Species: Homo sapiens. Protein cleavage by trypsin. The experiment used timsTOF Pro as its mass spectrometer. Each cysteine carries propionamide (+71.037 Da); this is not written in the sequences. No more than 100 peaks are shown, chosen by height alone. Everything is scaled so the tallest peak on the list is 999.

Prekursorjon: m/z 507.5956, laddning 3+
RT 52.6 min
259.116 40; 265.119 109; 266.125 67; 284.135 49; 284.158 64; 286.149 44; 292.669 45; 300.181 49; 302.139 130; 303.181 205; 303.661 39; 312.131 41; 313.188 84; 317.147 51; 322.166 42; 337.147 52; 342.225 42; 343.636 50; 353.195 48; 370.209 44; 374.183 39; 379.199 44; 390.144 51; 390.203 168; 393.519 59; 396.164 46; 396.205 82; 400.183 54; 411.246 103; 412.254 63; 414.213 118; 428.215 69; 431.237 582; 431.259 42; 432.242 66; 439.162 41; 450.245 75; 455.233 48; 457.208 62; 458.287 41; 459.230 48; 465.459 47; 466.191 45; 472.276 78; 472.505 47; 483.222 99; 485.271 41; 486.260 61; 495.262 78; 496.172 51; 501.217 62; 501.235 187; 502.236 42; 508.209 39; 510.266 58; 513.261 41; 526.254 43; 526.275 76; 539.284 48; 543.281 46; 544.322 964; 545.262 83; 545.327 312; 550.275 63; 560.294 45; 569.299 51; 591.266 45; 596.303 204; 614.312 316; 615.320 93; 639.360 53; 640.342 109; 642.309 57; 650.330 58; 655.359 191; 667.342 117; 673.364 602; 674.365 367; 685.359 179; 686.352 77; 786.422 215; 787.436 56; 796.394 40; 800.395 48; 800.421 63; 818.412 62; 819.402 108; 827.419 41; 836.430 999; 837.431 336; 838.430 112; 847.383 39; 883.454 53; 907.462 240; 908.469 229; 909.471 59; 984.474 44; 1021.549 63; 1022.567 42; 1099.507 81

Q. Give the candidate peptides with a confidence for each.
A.
1) TAEAQLAYELQGAR - confident

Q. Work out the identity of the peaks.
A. 303.181 is y3; 431.237 is y4; 544.322 is y5; 673.364 is y6; 836.430 is y7; 907.462 is y8; 302.139 is b3; 501.235 is b5; 614.312 is b6; 685.359 is b7; 286.149 is y3-NH3; 414.213 is y4-NH3; 655.359 is y6-H2O; 818.412 is y7-H2O; 819.402 is y7-NH3; 483.222 is b5-H2O; 596.303 is b6-H2O; 667.342 is b7-H2O; 313.188 is AQL internal; 370.209 is LQGA internal; 400.183 is AEAQ internal; 428.215 is ELQG internal; 432.242 is y4 iso1; 502.236 is b5 iso1; 545.327 is y5 iso1; 615.320 is b6 iso1; 674.365 is y6 iso1; 837.431 is y7 iso1; 838.430 is y7 iso2; 908.469 is y8 iso1; 909.471 is y8 iso2

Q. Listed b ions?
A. b3, b5, b6 and b7.

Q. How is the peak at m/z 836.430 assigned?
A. m/z 836.430 = y7; the last 7 residues (YELQGAR), charge 1+.

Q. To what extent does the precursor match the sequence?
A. We calculate m/z 507.5950, so the error is +1.2 ppm.

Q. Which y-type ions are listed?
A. y3, y4, y5, y6, y7 and y8.